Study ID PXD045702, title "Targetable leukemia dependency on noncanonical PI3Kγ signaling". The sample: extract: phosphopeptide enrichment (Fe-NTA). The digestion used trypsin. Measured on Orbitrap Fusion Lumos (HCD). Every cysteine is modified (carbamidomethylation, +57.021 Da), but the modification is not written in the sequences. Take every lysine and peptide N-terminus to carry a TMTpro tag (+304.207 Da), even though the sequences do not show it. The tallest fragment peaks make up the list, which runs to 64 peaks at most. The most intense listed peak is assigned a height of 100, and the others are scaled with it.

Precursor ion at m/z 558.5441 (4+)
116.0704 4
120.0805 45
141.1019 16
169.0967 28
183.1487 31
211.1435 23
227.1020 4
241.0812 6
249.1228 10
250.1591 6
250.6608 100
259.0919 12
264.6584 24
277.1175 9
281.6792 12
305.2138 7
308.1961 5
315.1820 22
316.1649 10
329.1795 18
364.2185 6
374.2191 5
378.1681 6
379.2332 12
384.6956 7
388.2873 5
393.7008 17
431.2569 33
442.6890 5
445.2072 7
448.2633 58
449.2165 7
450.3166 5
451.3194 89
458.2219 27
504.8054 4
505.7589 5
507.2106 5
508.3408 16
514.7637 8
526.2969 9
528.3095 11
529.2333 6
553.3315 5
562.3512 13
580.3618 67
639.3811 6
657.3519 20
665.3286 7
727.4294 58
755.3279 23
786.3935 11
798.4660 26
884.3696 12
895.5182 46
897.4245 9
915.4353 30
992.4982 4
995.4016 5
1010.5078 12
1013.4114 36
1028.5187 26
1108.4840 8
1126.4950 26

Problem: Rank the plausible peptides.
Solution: GS[Phospho]PEEELPLPAFEK
How sure: firm

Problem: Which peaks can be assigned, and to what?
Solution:
* 451.3194 = y1
* 580.3618 = y2
* 727.4294 = y3
* 448.2633 = y5^2
* 895.5182 = y5
* 120.0805 = F immonium
* 1013.4114 = b6
* 431.2569 = b2-H3PO4
* 183.1487 = internal-LP-CO
* 915.4353 = b6-H3PO4
* 169.0967 = internal-PA
* 1126.4950 = b7
* 798.4660 = y4
* 1028.5187 = b7-H3PO4
* 211.1435 = internal-LP
* 755.3279 = b4
* 657.3519 = b4-H3PO4
* 141.1019 = internal-PA-CO
* 562.3512 = y2-H2O
* 884.3696 = b5
* 281.6792 = y2-H2O^2
* 379.2332 = internal-PLPA
* 259.0919 = internal-EE
* 528.3095 = b3-H3PO4
* 786.3935 = b5-H3PO4
* 249.1228 = internal-FE-CO
* 316.1649 = internal-PAF
* 277.1175 = internal-FE
* 1108.4840 = b7-H2O
* 305.2138 = intact tag
* 445.2072 = internal-PAFE
* 529.2333 = b2
* 364.2185 = y3^2
* 241.0812 = internal-EE-H2O
* 553.3315 = y7^2
* 308.1961 = internal-PLP
* 995.4016 = b6-H2O
* 504.8054 = y6^2
* 227.1020 = internal-PE

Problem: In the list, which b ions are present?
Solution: b2, b4, b5, b6 and b7.

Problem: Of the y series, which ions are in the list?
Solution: y1, y2, y3, y4, y5, y6 and y7.

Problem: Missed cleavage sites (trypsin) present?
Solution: It has none.